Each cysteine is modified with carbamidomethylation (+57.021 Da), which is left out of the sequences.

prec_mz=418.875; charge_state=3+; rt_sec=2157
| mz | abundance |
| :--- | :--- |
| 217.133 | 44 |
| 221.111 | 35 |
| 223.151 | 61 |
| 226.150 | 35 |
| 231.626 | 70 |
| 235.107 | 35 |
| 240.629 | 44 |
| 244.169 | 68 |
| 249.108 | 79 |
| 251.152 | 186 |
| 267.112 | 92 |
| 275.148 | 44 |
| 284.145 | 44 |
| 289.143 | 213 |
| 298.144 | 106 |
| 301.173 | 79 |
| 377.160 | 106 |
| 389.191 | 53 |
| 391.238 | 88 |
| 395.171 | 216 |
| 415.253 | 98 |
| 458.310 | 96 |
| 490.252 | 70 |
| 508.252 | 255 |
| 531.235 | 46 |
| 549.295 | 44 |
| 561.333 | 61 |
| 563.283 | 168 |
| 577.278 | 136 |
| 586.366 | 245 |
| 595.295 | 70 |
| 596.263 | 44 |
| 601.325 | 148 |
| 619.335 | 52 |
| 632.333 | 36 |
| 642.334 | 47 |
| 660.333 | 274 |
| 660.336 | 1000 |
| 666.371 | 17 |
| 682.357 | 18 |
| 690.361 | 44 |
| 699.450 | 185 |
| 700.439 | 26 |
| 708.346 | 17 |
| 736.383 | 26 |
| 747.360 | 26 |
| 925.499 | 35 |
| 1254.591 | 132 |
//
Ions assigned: 244.169: y2 | 267.112: b2 | 289.143: b5-H2O²⁺ | 298.144: b5²⁺ | 377.160: b3-H2O | 391.238: y3 | 395.171: b3 | 490.252: b4-H2O | 508.252: b4 | 563.283: y5 | 577.278: b5-H2O | 595.295: b5 | 642.334: y6-H2O | 660.336: y6 | 747.360: y7
First choice: EHQISPGDFPK (almost certain)
Molecular formula: C56H83N15O18
Theoretical neutral mass: 1253.6041 Da
Bond coverage: 7 of 10
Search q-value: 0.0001
Neutral mass: 1253.603 Da

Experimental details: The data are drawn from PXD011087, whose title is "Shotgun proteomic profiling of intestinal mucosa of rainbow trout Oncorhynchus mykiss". The origin of the sample is Oncorhynchus mykiss. Conditions of this sample: material: posterior intestinal mucosa; treatment: mock exposure (sterile tryptic soya broth); time: 3 days post exposure; extract: FASP tryptic digest. Cleavage enzyme: trypsin. Which instrument? TripleTOF 5600.